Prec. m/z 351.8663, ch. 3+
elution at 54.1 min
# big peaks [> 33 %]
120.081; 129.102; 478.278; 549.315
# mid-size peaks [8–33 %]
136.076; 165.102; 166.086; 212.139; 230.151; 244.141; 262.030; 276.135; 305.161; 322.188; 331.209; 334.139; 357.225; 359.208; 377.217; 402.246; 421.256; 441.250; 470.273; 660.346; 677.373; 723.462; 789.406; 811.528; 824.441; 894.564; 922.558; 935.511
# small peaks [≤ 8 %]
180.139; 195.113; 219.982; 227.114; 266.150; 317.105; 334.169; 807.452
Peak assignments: [(166.09, "y1"), (322.19, "y2"), (421.26, "y3"), (478.28, "y4"), (549.32, "y5"), (677.37, "y6"), (824.44, "y7"), (230.15, "b2"), (377.22, "b3"), (305.16, "y2-NH3"), (660.35, "y6-NH3"), (935.51, "y8-NH3"), (212.14, "b2-H2O"), (359.21, "b3-H2O"), (276.14, "int FQ"), (120.08, "Imm-F")]
Ranked matches:
1) TKFQAGVRF: 99%
PTMs: none; Formula: C49H76N14O12; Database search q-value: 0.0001; Species: Homo sapiens; Measured neutral mass: 1052.577 Da; Order not shown by the fragments: T1-K2

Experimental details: organism=Homo sapiens. Sample details: material: primary tumor tissue (colon); clinical group: colorectal adenocarcinoma; extract: HLA class I peptides (W6/32 immunoprecipitation). Protease digestion: not performed. The mass spectrometer used for acquisition was Orbitrap Ascend.